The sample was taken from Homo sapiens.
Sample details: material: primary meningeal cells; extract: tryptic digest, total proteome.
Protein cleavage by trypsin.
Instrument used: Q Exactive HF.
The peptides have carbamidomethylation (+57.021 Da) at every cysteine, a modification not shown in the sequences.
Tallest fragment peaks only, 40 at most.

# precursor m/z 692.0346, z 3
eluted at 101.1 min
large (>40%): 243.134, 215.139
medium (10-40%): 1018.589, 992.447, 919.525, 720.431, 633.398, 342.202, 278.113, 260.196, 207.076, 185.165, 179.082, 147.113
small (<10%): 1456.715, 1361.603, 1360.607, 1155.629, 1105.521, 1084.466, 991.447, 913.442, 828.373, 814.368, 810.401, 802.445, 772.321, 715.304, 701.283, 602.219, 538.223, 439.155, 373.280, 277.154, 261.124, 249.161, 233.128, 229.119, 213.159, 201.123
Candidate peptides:
- IEVLYGDEHVAQSPYILK (high, 99%)
PTMs: none
Formula: C96H148N22O29
Explained intensity: 68%
Bond coverage: 10 of 17
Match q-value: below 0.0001
Protein match: Protein O-glucosyltransferase 3 (POGLUT3, Q7Z4H8)
Observed mass: 2073.082 Da
Order not fixed by the main ion series: I1-E2, Y5-H9, A11-Q12, P14-Y15
Matched peaks:
mz,ion
147.113,y1
185.165,int. VL-CO
201.123,int. EV-CO
213.159,int. VL
215.139,a2
229.119,int. EV
233.128,int. PY-CO
243.134,b2
249.161,int. LY-CO
260.196,y2
261.124,int. PY
277.154,int. LY
342.202,b3
373.280,y3
439.155,int. GDEH
633.398,y5
720.431,y6
810.401,y14++
919.525,y8
1018.589,y9